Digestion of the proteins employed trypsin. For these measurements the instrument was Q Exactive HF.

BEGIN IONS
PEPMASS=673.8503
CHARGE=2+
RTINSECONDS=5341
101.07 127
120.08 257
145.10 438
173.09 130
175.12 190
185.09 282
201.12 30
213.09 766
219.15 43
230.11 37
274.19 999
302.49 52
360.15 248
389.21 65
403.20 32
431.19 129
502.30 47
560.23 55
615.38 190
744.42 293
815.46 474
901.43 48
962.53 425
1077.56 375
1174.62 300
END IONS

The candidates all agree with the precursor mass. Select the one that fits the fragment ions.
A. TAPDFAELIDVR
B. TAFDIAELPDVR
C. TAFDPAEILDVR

The peptide is TAPDFAELIDVR (A). Matched b and y ions by option: 11 for A, 5 for B and 9 for C.

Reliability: 99%
Peak assignments: 120.08 [immonium F]; 145.10 [a2]; 173.09 [b2]; 175.12 [y1]; 185.09 [internal-PD-CO]; 213.09 [internal-PD]; 274.19 [y2]; 360.15 [internal-PDF]; 389.21 [y3]; 431.19 [internal-APDF]; 502.30 [y4]; 560.23 [internal-PDFAE]; 615.38 [y5]; 744.42 [y6]; 815.46 [y7]; 962.53 [y8]; 1077.56 [y9]; 1174.62 [y10]